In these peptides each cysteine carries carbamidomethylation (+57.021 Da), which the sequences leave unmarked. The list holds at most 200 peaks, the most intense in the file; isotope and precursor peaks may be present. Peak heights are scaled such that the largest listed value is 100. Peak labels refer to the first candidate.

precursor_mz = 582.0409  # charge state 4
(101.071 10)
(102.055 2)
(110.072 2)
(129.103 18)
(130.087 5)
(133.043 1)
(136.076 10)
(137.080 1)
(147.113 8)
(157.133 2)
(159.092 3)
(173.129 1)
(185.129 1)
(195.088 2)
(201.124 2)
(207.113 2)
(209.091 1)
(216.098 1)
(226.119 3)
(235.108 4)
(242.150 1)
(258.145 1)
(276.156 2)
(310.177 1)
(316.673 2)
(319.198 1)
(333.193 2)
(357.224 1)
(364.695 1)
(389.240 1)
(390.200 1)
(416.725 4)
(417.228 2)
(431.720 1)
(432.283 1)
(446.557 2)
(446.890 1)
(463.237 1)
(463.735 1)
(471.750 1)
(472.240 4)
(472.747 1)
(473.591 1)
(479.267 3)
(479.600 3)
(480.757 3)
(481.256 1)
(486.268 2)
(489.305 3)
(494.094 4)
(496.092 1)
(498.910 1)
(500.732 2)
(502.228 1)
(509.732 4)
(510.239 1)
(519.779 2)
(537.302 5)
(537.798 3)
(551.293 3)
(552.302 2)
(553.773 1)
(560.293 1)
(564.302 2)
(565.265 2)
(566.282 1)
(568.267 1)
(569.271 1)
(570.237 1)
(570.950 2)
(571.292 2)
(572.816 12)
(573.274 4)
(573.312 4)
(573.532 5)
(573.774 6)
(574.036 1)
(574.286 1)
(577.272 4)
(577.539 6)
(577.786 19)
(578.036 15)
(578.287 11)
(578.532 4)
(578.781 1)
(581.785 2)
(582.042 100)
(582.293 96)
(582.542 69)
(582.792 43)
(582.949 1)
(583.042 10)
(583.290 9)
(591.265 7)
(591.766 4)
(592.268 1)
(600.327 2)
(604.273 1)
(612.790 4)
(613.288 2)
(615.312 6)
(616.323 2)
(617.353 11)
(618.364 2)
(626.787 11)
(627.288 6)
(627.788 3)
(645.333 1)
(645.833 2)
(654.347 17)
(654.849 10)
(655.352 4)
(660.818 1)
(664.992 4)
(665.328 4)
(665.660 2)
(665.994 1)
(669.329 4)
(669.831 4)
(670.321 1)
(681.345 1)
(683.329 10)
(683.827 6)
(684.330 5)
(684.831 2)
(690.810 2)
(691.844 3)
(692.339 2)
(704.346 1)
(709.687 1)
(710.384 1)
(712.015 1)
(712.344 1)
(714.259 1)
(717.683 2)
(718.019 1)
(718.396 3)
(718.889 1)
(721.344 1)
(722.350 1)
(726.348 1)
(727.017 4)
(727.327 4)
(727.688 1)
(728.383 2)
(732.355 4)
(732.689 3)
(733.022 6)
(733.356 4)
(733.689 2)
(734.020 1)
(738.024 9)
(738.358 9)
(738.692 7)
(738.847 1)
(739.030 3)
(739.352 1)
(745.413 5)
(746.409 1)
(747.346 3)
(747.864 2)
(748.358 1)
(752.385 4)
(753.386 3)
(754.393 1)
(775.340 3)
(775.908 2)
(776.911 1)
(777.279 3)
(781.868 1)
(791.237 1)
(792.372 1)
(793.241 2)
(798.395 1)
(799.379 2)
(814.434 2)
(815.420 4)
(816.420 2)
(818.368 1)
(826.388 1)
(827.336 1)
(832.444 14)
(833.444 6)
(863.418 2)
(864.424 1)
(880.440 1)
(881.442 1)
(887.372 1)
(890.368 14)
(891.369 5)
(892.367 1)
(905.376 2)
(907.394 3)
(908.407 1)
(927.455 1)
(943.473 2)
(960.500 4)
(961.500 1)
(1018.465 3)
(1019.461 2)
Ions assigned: y1 +K (147.113), y2 +W (333.193), y4 +QR (617.353), y5 +Q (745.413), y6 +S (832.444), y6++ (416.725), y7 +Q (960.500), y7++ (480.757), y8++ +L (537.302), y9++ +A (572.816), y10++ +Y (654.347), y11++ +K (718.396), y11+++ (479.267), y12++ +D (775.908), y13+++ +C (570.950), y17+++ (738.024), y17++++ (553.773), b2 +IS (201.124), b3 +R (357.224), b4 +E (486.268), b5 +E (615.312), b6 +C (775.340), b7 +D (890.368), b8 +K (1018.465), b8++ (509.732), b9++ +Y (591.265), b10++ +A (626.787), b11++ +L (683.329), b16+++ (664.992), b17+++ +W (727.017), y1-H2O (129.103), y1-NH3 (130.087), y4-NH3 (600.327), y5-NH3 (728.383), y5-NH3++ (364.695), y6-H2O (814.434), y6-NH3 (815.420), y7-NH3 (943.473), y7-H2O++ (471.750), y7-NH3++ (472.240), y9-NH3++ (564.302), y10-NH3++ (645.833), b8-H2O++ (500.732), b12-NH3++ (738.847), b13-H2O++ (781.868), a2 (173.129), a6 (747.346), p-H2O++++ (577.539), p-NH3++++ (577.786), p++++ (582.042), int. AL-CO (157.133), int. AL (185.129), int. YA-CO (207.113), int. QS (216.098), int. YA (235.108), int. LQ (242.150), int. SREE (502.228), imm Q (101.071), imm E (102.055), imm C(cam) (133.043), imm Y (136.076), imm W (159.092), imm Y iso1 (137.080), y6++ iso1 (417.228), y11+++ iso1 (479.600), y7++ iso1 (481.256), y9++ iso1 (573.312), p-NH3++++ iso1 (578.036), p-NH3++++ iso2 (578.287), p-NH3++++ iso3 (578.532), p++++ iso1 (582.293), p++++ iso2 (582.542), p++++ iso3 (582.792), b9++ iso1 (591.766), b9++ iso2 (592.268), b10++ iso1 (627.288), b10++ iso2 (627.788), y10++ iso1 (654.849), y10++ iso2 (655.352), b16+++ iso1 (665.328), b16+++ iso2 (665.660), b16+++ iso3 (665.994), b11++ iso1 (683.827), b11++ iso2 (684.330), b11++ iso3 (684.831), y17+++ iso1 (738.358), y17+++ iso2 (738.692), y17+++ iso3 (739.030), b12-NH3++ iso1 (739.352), y6-NH3 iso1 (816.420), y6 iso1 (833.444), b7 iso1 (891.369), b7 iso2 (892.367), y7 iso1 (961.500), b8 iso1 (1019.461)
Top hit: ISREECDKYALQSQQRWK, 99%
Monoisotopic mass: 2324.1332 Da; Precursor mass error: +0.6 ppm; Intensity explained: 78%; From protein: 3-ketoacyl-CoA thiolase, mitochondrial (ACAA2, P42765); Organism: Homo sapiens; Observed mass: 2324.134 Da; Order not shown by the fragments: Q15-R16

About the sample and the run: The material is from Homo sapiens. Sample conditions: method: Q Exactive, LC-MS/MS. Proteolysis: trypsin. Frag. method: HCD.